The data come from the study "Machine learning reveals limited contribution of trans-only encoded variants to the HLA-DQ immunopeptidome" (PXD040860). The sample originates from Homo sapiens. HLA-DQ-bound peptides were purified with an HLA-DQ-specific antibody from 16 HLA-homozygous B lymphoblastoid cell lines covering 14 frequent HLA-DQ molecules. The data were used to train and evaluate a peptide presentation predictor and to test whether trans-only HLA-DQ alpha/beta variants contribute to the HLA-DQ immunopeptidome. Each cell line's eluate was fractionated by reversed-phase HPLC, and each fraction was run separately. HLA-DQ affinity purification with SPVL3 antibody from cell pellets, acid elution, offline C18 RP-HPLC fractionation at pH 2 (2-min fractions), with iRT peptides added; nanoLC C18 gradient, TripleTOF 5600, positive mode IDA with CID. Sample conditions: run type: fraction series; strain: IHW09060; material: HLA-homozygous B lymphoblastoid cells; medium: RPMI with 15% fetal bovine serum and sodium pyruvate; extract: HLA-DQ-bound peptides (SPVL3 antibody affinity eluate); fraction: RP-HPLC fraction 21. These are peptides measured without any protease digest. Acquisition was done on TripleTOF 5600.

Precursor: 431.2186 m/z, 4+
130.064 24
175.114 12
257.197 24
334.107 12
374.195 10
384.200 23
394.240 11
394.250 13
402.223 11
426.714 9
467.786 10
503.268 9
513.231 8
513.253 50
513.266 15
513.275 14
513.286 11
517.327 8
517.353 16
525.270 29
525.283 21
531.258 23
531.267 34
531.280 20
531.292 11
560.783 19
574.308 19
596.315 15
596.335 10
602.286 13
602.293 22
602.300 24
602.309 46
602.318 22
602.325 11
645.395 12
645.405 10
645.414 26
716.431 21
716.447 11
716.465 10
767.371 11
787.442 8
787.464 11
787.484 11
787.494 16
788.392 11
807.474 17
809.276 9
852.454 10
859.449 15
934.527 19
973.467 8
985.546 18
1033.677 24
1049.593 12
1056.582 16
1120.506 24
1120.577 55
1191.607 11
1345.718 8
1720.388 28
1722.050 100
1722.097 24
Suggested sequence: RSWTAADM(+15.99)AAQITKR
Confidence: near certain
Calculated monoisotopic mass: 1720.8679 Da | Mass error: -13.1 ppm | Share of listed intensity explained: 39% | Bond coverage: 9 of 14 | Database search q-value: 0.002 | Stretches of unproven order: R1-T4, I12-K14
Peak labels:
130.064 24 unassigned
175.114 12 y1
257.197 24 unassigned
334.107 12 internal ADM(+15.99)
374.195 10 y10+++
384.200 23 unassigned
394.240 11 y7++
394.250 13 unassigned
402.223 11 a3
426.714 9 parent-H2O++++
467.786 10 unassigned
503.268 9 a4
513.231 8 unassigned
513.253 50 b4-H2O
513.266 15 unassigned
513.275 14 unassigned
513.286 11 unassigned
517.327 8 unassigned
517.353 16 y4
525.270 29 y9++
525.283 21 unassigned
531.258 23 unassigned
531.267 34 b4
531.280 20 unassigned
531.292 11 unassigned
560.783 19 y10++
574.308 19 a5
596.315 15 y11++
596.335 10 unassigned
602.286 13 unassigned
602.293 22 unassigned
602.300 24 unassigned
602.309 46 b5
602.318 22 unassigned
602.325 11 unassigned
645.395 12 unassigned
645.405 10 y5
645.414 26 unassigned
716.431 21 unassigned
716.447 11 y6
716.465 10 unassigned
767.371 11 unassigned
787.442 8 unassigned
787.464 11 unassigned
787.484 11 y7
787.494 16 unassigned
788.392 11 b7
807.474 17 unassigned
809.276 9 unassigned
852.454 10 unassigned
859.449 15 unassigned
934.527 19 y8
973.467 8 unassigned
985.546 18 y9-CH4SO
1033.677 24 unassigned
1049.593 12 unassigned
1056.582 16 y10-CH4SO
1120.506 24 unassigned
1120.577 55 y10
1191.607 11 y11
1345.718 8 unassigned
1720.388 28 unassigned
1722.050 100 unassigned
1722.097 24 unassigned